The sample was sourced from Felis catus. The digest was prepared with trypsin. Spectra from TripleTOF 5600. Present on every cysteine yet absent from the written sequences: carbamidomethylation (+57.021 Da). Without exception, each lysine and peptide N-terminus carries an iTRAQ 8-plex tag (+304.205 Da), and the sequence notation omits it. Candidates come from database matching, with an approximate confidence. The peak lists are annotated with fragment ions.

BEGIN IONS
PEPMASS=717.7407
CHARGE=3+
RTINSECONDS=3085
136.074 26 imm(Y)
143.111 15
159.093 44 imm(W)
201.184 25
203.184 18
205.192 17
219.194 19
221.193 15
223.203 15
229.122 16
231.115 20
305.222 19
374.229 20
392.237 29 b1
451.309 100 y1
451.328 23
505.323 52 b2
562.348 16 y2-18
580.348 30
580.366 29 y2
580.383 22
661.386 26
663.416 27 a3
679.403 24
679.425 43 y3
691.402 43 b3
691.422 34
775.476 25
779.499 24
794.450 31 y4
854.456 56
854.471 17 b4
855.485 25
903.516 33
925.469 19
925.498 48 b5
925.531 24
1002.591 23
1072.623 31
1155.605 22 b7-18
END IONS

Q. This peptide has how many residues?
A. 13 residues long.

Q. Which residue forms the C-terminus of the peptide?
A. K (lysine).

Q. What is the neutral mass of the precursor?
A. The neutral mass is 2150.200 Da, from (m/z − 1.00728) × 3.

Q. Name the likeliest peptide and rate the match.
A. SIWYAFTALDVEK
P(correct): 0.90

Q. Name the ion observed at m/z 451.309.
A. Peak at m/z 451.309, assigned y1: the last residue (K), charge 1+.

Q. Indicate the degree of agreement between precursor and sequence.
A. Theoretical m/z = 717.7364, thus error = +6.0 ppm.